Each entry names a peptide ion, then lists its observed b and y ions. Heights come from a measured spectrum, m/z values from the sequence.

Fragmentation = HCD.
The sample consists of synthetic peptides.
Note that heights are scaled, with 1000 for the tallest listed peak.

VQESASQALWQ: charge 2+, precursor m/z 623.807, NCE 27
147.076 [1000] "y1"
228.134 [170] "b2"
333.156 [810] "y2"
357.177 [60] "b3"
444.209 [30] "b4"
446.240 [50] "y3"
515.246 [60] "b5"
517.277 [60] "y4"
602.278 [30] "b6"
730.337 [80] "b7"
732.367 [40] "y6"
801.374 [350] "b8"
890.437 [20] "y8"
914.458 [320] "b9"
1100.537 [120] "b10"

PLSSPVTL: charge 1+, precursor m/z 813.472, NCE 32
211.144 [310] "b2"
233.150 [320] "y2"
298.176 [650] "b3"
385.208 [610] "b4"
429.271 [1000] "y4"
482.261 [260] "b5"
516.303 [230] "y5"
581.329 [260] "b6"
682.377 [210] "b7"

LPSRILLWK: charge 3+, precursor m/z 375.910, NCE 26
147.113 [90] "y1"
284.184 [10] "b5^2"
333.192 [90] "y2"
340.726 [20] "b6^2"
446.276 [20] "y3"
454.277 [10] "b4"
458.292 [150] "y7^2"
506.819 [1000] "y8^2"
567.361 [40] "b5"
680.445 [160] "b6"

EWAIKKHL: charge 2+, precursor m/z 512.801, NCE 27
132.102 [370] "y1"
269.161 [520] "y2"
316.129 [320] "b2"
355.240 [330] "y6^2"
387.166 [240] "b3"
397.256 [180] "y3"
447.253 [1000] "b7^2"
525.351 [490] "y4"
638.435 [210] "y5"
709.472 [830] "y6"
756.440 [240] "b6"